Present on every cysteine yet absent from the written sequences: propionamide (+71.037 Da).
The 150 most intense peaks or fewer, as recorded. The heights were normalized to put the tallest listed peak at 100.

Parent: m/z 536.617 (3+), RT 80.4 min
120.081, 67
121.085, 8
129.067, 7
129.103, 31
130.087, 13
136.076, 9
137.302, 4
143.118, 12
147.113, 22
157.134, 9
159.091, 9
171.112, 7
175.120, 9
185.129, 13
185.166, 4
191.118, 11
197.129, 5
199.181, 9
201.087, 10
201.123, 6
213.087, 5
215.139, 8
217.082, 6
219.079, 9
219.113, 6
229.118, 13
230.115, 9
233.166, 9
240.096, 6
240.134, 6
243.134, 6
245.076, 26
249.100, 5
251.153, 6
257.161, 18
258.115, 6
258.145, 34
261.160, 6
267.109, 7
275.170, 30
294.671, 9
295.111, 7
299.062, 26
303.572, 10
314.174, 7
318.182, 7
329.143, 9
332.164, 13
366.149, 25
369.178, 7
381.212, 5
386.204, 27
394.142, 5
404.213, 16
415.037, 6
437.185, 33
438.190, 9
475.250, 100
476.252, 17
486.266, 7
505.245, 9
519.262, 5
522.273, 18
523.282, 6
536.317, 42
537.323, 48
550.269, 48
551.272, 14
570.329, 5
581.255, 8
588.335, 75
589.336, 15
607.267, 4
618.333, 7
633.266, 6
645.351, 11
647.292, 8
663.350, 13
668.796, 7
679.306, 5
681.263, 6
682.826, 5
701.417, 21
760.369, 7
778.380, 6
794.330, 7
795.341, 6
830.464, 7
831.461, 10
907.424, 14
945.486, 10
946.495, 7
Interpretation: AFM(+15.99)ALIDELIAEQK (very strong)
Modified residues: oxidation on M3
Monoisotopic mass: 1606.8276 Da
Intensity explained: 68%
Backbone bonds with an ion: 12 of 13
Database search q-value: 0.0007
Peak assignments:
y4	475.25
y5	588.34
F immonium	120.08
b5	550.27
y2-NH3	258.15
b4	437.19
y1-H2O	129.10
y2	275.17
y3-H2O	386.20
int(DE)	245.08
b3	366.15
y1	147.11
y6	701.42
y2-H2O	257.16
a5	522.27
y4 M+1	476.25
y3	404.21
y5 M+1	589.34
b5 M+1	551.27
b8	907.42
int(AL)	185.13
b6	663.35
int(M(+15.99)AL)	332.16
int(ID)	229.12
y1-NH3	130.09
a2	191.12
y8	945.49
int(AE)	201.09
int(AL-CO)	157.13
int(AEQ)	329.14
y5²⁺	294.67
int(M(+15.99)A)	219.08
b4 M+1	438.19
int(EL-CO)	215.14
F immonium M+1	121.09
int(FM(+15.99))	295.11
y8 M+1	946.50
y7	830.46
b7-H2O	760.37
int(DE-CO)	217.08
b7	778.38
int(ID-CO)	201.12
b2	219.11
int(EL)	243.13
a5 M+1	523.28
y5-H2O	570.33

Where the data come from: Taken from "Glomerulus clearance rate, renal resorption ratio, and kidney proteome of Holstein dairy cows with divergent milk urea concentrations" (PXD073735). The sample was prepared from Bos taurus. The sample was digested using trypsin. Instrument used: Q Exactive HF.